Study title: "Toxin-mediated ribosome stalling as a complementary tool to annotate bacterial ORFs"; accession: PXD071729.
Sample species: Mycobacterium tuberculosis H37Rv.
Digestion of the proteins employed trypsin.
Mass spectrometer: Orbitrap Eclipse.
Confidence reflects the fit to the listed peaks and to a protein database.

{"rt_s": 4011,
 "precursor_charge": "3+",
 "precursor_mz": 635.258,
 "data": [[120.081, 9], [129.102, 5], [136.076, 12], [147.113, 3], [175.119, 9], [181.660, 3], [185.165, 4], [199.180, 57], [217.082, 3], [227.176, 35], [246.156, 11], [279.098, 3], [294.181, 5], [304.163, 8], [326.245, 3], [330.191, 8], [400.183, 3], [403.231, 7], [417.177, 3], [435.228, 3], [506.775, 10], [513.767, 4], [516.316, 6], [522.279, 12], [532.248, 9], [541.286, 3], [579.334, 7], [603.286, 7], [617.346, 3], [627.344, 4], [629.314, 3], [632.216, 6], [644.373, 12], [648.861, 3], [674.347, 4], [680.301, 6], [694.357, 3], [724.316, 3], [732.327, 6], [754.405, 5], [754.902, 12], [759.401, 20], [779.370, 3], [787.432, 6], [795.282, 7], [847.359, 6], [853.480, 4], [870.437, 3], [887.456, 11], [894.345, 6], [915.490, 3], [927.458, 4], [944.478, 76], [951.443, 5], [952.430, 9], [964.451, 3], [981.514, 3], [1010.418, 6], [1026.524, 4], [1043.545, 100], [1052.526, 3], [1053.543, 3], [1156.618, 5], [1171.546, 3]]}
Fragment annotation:
y1 +R: 175.119
y2 +A: 246.156
y5 +NGD: 532.248
y6 +A: 603.286
y7 +E: 732.327
y8 +D: 847.359
y9 +Y: 1010.418
b5: 632.216
b6 +Y: 795.282
b7 +V: 894.345
Imm-Y: 136.076
Top hit: C[Carbamidomethyl]PVC[Carbamidomethyl]DYVYDEANGDAR
Reliability: 0.90
Not ruled out: none
Elemental formula: C78H114N22O30S2
Explained intensity: 14%
Bond coverage: 9 of 15
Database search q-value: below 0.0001
Organism: Mycobacterium tuberculosis
Probable co-eluting peptide: IIVGQDQLVER/2 at m/z 635.36, with b2 227.176, y2 304.163, b3 326.245, y3 403.231, y4 516.316, y5 644.373, b7 754.405, y6 759.401, y7 887.456, y8 944.478, y9 1043.545